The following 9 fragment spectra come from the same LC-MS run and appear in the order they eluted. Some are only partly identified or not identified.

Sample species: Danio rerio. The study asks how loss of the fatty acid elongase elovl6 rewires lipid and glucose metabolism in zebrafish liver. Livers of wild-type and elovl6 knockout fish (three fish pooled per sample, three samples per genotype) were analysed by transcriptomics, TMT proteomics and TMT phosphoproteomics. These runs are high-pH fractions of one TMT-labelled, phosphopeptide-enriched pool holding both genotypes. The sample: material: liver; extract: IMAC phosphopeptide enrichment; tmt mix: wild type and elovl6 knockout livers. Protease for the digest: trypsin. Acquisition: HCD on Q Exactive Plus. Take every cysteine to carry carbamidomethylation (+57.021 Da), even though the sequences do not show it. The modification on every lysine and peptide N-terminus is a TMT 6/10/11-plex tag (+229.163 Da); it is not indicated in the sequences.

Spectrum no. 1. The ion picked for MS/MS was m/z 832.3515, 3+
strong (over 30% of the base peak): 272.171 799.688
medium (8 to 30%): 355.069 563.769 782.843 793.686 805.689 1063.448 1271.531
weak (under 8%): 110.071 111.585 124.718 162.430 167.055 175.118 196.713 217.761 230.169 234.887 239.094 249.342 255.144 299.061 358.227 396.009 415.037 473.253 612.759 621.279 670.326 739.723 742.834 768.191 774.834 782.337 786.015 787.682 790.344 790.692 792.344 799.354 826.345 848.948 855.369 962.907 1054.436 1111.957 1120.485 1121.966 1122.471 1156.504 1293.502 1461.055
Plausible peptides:
* QDSSADHGEN[Deamidated]GRGGEAGS[Phospho]GGSPR, 90%
Monoisotopic mass: 2494.0309 Da; Intensity explained: 72%; Taxon: Danio rerio
Identified fragments: imm. H 110.07 | y(1) 175.12 | tag ion 230.17 | y(2)-NH3 255.14 | y(2) 272.17 | b(1) 358.23 | b(2) 473.25 | y(13)-H3PO4++ 563.77 | y(13)++ 612.76 | y(14)-H3PO4++ 621.28 | y(8)-H3PO4 670.33 | b(12)++ 742.83 | y(17)-H3PO4++ 782.84 | prec-H3PO4+++ 799.69 | prec-H2O+++ 826.35 | b(15)-H2O++ 855.37 | b(18)-H3PO4++ 962.91 | b(21)-H3PO4++ 1063.45 | b(9) 1156.50 | b(10) 1271.53

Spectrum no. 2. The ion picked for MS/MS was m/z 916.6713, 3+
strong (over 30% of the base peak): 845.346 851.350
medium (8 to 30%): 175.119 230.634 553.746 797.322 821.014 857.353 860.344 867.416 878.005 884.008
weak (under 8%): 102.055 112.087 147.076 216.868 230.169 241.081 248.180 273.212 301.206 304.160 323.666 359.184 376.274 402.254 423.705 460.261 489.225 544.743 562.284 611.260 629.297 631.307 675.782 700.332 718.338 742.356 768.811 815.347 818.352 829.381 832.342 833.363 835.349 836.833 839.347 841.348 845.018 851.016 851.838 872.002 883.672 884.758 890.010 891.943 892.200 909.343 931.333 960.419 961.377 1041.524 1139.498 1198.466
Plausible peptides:
* ATCS[Phospho]SN[Deamidated]GS[Phospho]GGEEDEMEAADRER, 90%
Monoisotopic mass: 2746.9928 Da; Intensity explained: 42%; Taxon: Danio rerio
Identified fragments: imm. E 102.06 | imm. R-NH3 112.09 | y(1) 175.12 | tag ion 230.17 | y(3)++ 230.63 | a(1) 273.21 | b(1) 301.21 | y(2) 304.16 | y(5)++ 323.67 | y(6)++ 359.18 | b(2) 402.25 | y(7)++ 423.71 | y(3) 460.26 | y(8)++ 489.23 | y(9)-H2O++ 544.74 | y(9)++ 553.75 | b(3) 562.28 | y(10)++ 611.26 | y(5)-NH3 629.30 | b(4)-H3PO4 631.31 | y(11)++ 675.78 | y(6)-NH3 700.33 | b(5)-H3PO4 718.34 | y(13)++ 768.81 | y(14)++ 797.32 | y(7)-NH3 829.38 | b(6)-H3PO4 833.36 | y(16)-H3PO4++ 860.34 | prec-H3PO4+++ 884.01 | b(6) 931.33 | y(8)-NH3 960.42 | y(18)-H3PO4++ 961.38

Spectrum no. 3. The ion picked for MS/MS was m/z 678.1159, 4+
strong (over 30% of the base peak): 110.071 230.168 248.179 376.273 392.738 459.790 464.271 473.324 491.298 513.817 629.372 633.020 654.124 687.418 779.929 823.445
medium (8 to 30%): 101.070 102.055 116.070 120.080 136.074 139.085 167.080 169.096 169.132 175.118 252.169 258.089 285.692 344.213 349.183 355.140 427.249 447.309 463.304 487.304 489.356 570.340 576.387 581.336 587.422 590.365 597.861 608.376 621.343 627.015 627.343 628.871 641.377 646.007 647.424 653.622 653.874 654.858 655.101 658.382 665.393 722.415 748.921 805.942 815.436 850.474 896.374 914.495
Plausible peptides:
* AYPKPTVNNN[Deamidated]S[Phospho]ISPPVDK, 50%
* AYPKPTVNNNSIS[Phospho]PPVDK via the M+1 peak, 35%
Taxon: Danio rerio
Identified fragments, assuming the first: imm. Y 136.07 | tag ion 230.17 | y(4)++ 344.21 | y(1) 376.27 | y(5)++ 392.74 | y(6)-H2O++ 427.25 | b(4)++ 459.79 | b(2) 464.27 | y(2) 491.30 | y(3) 590.37 | b(7)++ 608.38 | prec-H3PO4++++ 653.62 | prec-H3PO4++++ isotope 653.87 | prec-H3PO4++++ 2nd isotope 654.12 | b(8)++ 665.39 | y(4) 687.42 | b(9)++ 722.42 | b(10)++ 779.93 | b(13)-H3PO4++ 914.50

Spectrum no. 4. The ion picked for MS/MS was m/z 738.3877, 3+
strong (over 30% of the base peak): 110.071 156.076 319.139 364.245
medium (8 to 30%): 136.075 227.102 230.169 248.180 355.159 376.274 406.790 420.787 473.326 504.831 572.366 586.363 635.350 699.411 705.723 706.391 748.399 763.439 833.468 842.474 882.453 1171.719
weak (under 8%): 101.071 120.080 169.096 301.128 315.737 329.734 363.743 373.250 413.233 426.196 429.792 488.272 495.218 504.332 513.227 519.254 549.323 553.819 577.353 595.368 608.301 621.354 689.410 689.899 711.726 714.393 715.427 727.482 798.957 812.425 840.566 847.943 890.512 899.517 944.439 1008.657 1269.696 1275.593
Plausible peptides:
* AKS[Phospho]LPAYPEQASLYH, 99%
Monoisotopic mass: 2212.1335 Da; Intensity explained: 75%; Taxon: Danio rerio; Termini: one end was not made by the enzyme
Identified fragments: imm. Q 101.07 | imm. H 110.07 | imm. Y 136.08 | y(1) 156.08 | internal-PA 169.10 | internal-PE 227.10 | tag ion 230.17 | y(2)-H2O 301.13 | y(2) 319.14 | b(2)++ 329.73 | internal-PEQ 355.16 | b(3)-H3PO4++ 364.25 | b(3)++ 413.23 | b(4)-H3PO4++ 420.79 | internal-PEQA 426.20 | b(6)-H3PO4++ 504.83 | internal-PEQAS 513.23 | y(4) 519.25 | b(6)++ 553.82 | b(7)-H3PO4++ 586.36 | b(7)++ 635.35 | b(9)-H3PO4++ 699.41 | prec-H3PO4+++ 705.72 | b(3)-H3PO4 727.48 | b(9)++ 748.40 | b(10)-H3PO4++ 763.44 | b(11)-H3PO4++ 798.96 | b(10)++ 812.43 | b(4)-H3PO4 840.57 | b(12)-H3PO4++ 842.47 | b(11)++ 847.94 | b(12)-H2O++ 882.45 | y(8) 944.44 | b(6)-H3PO4 1008.66 | b(7)-H3PO4 1171.72 | b(7) 1269.70 | y(11) 1275.59

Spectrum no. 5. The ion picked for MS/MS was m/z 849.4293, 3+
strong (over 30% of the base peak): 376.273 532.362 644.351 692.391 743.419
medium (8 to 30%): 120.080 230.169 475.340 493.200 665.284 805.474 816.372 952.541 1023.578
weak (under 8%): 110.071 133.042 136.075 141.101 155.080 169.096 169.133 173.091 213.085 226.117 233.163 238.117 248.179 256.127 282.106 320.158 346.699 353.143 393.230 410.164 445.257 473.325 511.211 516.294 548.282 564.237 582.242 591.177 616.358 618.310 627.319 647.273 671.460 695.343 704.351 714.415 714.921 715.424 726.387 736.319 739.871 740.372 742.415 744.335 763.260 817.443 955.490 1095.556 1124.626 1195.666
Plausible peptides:
* TNAQVPDS[Phospho]AGTATAFLCGVK, 98%
Monoisotopic mass: 2545.2653 Da; Intensity explained: 72%; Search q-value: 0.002; Taxon: Danio rerio; Termini: one end was not made by the enzyme
Identified fragments: imm. F 120.08 | imm. C(cam) 133.04 | internal-TA-H2O 155.08 | internal-TA 173.09 | internal-PD 213.09 | tag ion 230.17 | internal-TAF 320.16 | y(4)++ 346.70 | y(1) 376.27 | b(2) 445.26 | y(2) 475.34 | b(3) 516.29 | y(3) 532.36 | a(4) 616.36 | b(4)-NH3 627.32 | b(4) 644.35 | y(4) 692.39 | a(5) 715.42 | b(5)-NH3 726.39 | b(5) 743.42 | y(5) 805.47 | y(6) 952.54 | b(7) 955.49 | y(7) 1023.58 | b(9)-H3PO4 1095.56 | y(8) 1124.63 | y(9) 1195.67

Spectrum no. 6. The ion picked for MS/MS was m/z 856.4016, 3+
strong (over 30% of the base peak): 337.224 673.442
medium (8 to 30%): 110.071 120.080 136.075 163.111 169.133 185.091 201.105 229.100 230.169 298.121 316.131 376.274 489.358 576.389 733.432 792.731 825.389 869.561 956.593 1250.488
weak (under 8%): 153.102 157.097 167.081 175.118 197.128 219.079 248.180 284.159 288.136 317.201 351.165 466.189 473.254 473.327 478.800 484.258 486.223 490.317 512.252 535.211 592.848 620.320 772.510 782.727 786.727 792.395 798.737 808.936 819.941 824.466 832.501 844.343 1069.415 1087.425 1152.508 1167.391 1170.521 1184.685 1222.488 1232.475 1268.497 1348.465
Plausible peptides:
* SSS[Phospho]FGS[Phospho]SSSYPM[Oxidation]SPVPSIK via the M+1 peak, 35%
* SS[Phospho]SFGS[Phospho]SSSYPM[Oxidation]SPVPSIK via the M+1 peak, 25%
* SSS[Phospho]FGSS[Phospho]SSYPM[Oxidation]SPVPSIK via the M+1 peak, 10%
* SS[Phospho]SFGSS[Phospho]SSYPM[Oxidation]SPVPSIK via the M+1 peak, 10%
Identified fragments, assuming the first: imm. F 120.08 | imm. Y 136.08 | internal-SP-CO 157.10 | internal-SP-H2O 167.08 | internal-PV-CO 169.13 | internal-SP 185.09 | internal-PV 197.13 | tag ion 230.17 | internal-SPV 284.16 | b(1) 317.20 | y(4)++ 337.22 | y(1) 376.27 | b(3)-H3PO4 473.25 | y(7)++ 478.80 | y(2) 489.36 | y(3) 576.39 | b(4)-H3PO4 620.32 | y(4) 673.44 | y(5) 772.51 | b(6)-H3PO4 844.34 | y(6) 869.56 | y(7) 956.59 | b(10)-H3PO4 1268.50 | b(10)-H2O 1348.47

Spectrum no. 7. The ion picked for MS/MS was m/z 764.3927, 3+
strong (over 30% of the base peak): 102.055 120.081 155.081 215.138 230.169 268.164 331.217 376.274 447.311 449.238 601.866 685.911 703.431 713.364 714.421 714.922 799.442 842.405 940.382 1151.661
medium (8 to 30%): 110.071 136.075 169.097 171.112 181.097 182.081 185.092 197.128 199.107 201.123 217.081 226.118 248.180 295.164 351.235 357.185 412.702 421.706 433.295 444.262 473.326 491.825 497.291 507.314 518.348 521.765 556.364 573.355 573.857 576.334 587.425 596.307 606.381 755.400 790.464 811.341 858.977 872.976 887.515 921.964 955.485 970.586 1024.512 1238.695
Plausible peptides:
* TPS[Phospho]SEEISPTKFPGLY, 75%
* TPSS[Phospho]EEISPTKFPGLY, 20%
Taxon: Danio rerio
Identified fragments, assuming the first: imm. E 102.06 | imm. F 120.08 | imm. Y 136.08 | y(1) 182.08 | tag ion 230.17 | internal-PGL 268.16 | y(2) 295.16 | b(1) 331.22 | y(4) 449.24 | b(3)-H3PO4 497.29 | internal-PTK 556.36 | y(8)++ 576.33 | y(5) 596.31 | internal-TKF 606.38 | internal-PTKF 703.43 | b(5)-H3PO4 713.36 | b(11)-H3PO4++ 799.44 | b(5) 811.34 | b(6)-H3PO4 842.41 | b(12)-H3PO4++ 872.98 | b(12)++ 921.96 | b(6) 940.38 | b(7)-H3PO4 955.49 | y(8) 1151.66 | y(9) 1238.70

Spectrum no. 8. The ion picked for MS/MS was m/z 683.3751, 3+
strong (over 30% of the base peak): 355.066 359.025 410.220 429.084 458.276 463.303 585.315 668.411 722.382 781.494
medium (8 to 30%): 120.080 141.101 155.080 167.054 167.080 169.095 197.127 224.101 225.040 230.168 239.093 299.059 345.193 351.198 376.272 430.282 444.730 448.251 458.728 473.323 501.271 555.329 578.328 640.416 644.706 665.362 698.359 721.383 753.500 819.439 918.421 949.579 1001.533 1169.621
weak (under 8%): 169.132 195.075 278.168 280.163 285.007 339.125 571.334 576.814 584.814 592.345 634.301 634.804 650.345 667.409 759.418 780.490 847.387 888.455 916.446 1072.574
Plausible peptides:
* DIPLIPALSPGS[Phospho]N[Deamidated]SK, 90%
Monoisotopic mass: 2047.1008 Da; Intensity explained: 56%; Taxon: Danio rerio
Identified fragments: internal-PA-CO 141.10 | internal-PG 155.08 | internal-PA 169.10 | tag ion 230.17 | b(1) 345.19 | y(1) 376.27 | a(2) 430.28 | y(7)-H3PO4++ 444.73 | b(2) 458.28 | y(2) 463.30 | y(8)-H3PO4++ 501.27 | b(3) 555.33 | y(3) 578.33 | y(10)-H3PO4++ 585.32 | y(10)++ 634.30 | y(10)++ isotope 634.80 | a(4) 640.42 | b(4) 668.41 | a(5) 753.50 | b(5) 781.49 | y(7)-H3PO4 888.46 | b(7) 949.58 | y(8)-H3PO4 1001.53 | y(9)-H3PO4 1072.57 | y(10)-H3PO4 1169.62

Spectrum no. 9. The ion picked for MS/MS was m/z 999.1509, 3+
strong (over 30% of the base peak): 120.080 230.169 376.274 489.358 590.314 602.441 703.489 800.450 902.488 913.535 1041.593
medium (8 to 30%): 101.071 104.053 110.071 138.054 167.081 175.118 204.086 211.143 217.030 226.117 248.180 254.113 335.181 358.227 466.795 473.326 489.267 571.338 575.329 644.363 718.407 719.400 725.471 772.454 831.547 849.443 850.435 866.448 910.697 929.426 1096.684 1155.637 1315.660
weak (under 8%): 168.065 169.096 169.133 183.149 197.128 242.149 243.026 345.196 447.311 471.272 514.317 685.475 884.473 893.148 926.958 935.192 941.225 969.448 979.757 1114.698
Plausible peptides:
* QMTPLLQNCNGS[Phospho]ETS[Phospho]LQTILK via the M+1 peak, 40%
* QMTPLLQNCN[Deamidated]GS[Phospho]ET[Phospho]SLQTILK, 35%
* QMTPLLQNCNGS[Phospho]ET[Phospho]SLQTILK via the M+1 peak, 20%
Taxon: Danio rerio
Identified fragments, assuming the first: imm. Q 101.07 | imm. M 104.05 | internal-PL-CO 183.15 | internal-PL 211.14 | tag ion 230.17 | internal-LQ 242.15 | b(1) 358.23 | y(1) 376.27 | b(2) 489.27 | y(2) 489.36 | b(3) 590.31 | y(3) 602.44 | y(4)-H2O 685.48 | y(4) 703.49 | a(5) 772.45 | b(5) 800.45 | y(5) 831.55 | b(6) 913.54 | b(7) 1041.59 | y(8)-H3PO4 1114.70 | b(8) 1155.64 | b(9) 1315.66